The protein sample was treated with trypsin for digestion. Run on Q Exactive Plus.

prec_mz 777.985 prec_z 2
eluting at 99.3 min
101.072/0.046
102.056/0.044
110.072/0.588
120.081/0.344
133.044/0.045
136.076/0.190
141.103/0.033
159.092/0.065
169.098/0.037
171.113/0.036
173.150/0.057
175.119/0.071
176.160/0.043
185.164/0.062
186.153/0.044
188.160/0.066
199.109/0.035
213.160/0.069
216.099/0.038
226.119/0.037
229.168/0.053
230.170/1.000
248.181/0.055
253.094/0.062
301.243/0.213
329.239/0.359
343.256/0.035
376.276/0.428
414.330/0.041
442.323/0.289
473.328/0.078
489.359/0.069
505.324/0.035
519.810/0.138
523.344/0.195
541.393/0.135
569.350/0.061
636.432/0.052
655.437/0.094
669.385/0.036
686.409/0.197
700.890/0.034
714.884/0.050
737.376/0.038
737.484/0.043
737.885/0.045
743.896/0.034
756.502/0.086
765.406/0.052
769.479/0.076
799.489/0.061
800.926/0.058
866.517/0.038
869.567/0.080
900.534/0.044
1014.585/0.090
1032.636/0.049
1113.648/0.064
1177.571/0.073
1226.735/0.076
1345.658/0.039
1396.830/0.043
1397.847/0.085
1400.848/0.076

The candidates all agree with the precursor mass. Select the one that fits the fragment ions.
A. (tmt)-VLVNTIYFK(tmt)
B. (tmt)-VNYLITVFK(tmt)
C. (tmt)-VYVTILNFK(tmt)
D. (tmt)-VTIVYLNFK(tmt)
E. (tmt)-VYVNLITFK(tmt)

A, which is (tmt)-VLVNTIYFK(tmt).

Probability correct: 0.99
What each peak is: 230.170 whole tag, 376.276 y1+, 329.239 b1+, 120.081 immonium F, 442.323 b2+, 301.243 a1+, 686.409 y3+, 523.344 y2+, 136.076 immonium Y, 541.393 b3+, 655.437 b4+, 1014.585 y6+, 869.567 b6+, 1226.735 y8+, 769.479 p-NH3++, 213.160 int LV, 1113.648 y7+, 185.164 int LV-CO, 799.489 y4+, 1032.636 b7+, 900.534 y5+, 414.330 a2+, 216.099 int NT, 669.385 y3-NH3+